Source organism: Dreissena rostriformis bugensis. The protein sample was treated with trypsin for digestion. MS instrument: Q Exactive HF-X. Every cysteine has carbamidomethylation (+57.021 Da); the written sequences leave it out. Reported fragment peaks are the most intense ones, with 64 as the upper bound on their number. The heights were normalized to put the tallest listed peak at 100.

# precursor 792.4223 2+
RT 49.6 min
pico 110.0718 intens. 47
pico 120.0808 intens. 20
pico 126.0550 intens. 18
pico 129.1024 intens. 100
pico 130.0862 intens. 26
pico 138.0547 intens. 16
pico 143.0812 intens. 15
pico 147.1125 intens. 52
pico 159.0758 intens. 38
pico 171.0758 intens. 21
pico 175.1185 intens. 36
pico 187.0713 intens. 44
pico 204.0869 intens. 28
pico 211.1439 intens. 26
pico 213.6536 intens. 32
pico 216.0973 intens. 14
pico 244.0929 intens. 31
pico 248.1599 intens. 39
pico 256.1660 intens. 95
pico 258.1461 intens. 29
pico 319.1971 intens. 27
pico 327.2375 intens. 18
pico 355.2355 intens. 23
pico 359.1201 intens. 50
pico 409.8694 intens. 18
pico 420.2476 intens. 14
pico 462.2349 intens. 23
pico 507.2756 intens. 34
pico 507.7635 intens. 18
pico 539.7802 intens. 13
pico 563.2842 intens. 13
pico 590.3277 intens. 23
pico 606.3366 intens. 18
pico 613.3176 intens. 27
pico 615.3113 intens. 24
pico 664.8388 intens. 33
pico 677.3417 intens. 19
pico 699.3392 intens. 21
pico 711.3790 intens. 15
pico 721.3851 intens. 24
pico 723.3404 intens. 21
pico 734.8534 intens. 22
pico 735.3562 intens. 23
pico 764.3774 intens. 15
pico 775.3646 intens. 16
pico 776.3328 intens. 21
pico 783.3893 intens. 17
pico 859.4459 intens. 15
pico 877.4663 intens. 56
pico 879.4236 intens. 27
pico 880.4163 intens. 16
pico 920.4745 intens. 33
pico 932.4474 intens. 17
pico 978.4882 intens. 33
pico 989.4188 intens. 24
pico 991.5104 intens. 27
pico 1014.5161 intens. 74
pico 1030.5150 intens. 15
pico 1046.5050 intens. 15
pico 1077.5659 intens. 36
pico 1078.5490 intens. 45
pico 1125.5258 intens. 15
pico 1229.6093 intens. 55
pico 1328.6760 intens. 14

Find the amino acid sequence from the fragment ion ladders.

The 2+ precursor at m/z 792.4223 corresponds to a neutral mass of 1582.830 Da.

y ladder as read from the C-terminus, with water plus a proton (19.018) as the base:
y1 147.1125: +128.0947 = K
y2 248.1599: +101.0474 = T
y3 319.1971: +71.0372 = A
y4 420.2476: +101.0505 = T
y5 507.2756: +87.0280 = S
y6 606.3366: +99.0610 = V
y 877.4663: +271.1297 = maybe D + R; order not shown
y 1014.5161: +137.0498 = H
y 1229.6093: +215.0932 = maybe N + T, or Q + S; order not shown
y 1328.6760: +99.0667 = V
MH+ minus the last y ion: 255.16 = maybe R + V; order not shown

Start at 1.007 (a proton) and follow the b series from the N-terminus:
b2 143.0812: +142.0739 = a gap consistent with A + A
b3 256.1660: +113.0848 = L/I
b4 355.2355: +99.0695 = V
b 879.4236: +524.1881 = a gap of unknown composition
b 978.4882: +99.0646 = V
b 1077.5659: +99.0777 = V

b 879.4236 plus y 877.4663 differs from the neutral mass plus two protons by 172.05 = maybe D + G; order not shown

What the steps support is <gap 142.0739>LV<gap 215.0932>H<gap 172.05>VVSTATK; they leave the rest open. Mass does not tell L from I, so L stands for either.

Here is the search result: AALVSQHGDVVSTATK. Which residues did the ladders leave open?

AA accounts for the 142.0739 gap (calc. 142.074).
SQ accounts for the 215.0932 gap (calc. 215.091).
GD accounts for the 172.05 gap (calc. 172.048).
Its calculated mass is 1582.831 Da, and the precursor gives 1582.830.

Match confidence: firm, 99%
Annotated peaks:
| m/z | ion |
|---|---|
| 110.07 | Imm-H |
| 129.10 | y1-H2O+ |
| 130.09 | y1-NH3+ |
| 143.08 | b2+ |
| 147.11 | y1+ |
| 216.10 | internal SQ |
| 248.16 | y2+ |
| 256.17 | b3+ |
| 319.20 | y3+ |
| 327.24 | a4+ |
| 355.24 | b4+ |
| 420.25 | y4+ |
| 507.28 | y5+ |
| 507.76 | y10++ |
| 563.28 | y11-NH3++ |
| 606.34 | y6+ |
| 615.31 | y12++ |
| 664.84 | y13++ |
| 721.39 | y14++ |
| 859.45 | y9-H2O+ |
| 877.47 | y9+ |
| 879.42 | b9+ |
| 978.49 | b10+ |
| 1014.52 | y10+ |
| 1077.57 | b11+ |
| 1229.61 | y12+ |
| 1328.68 | y13+ |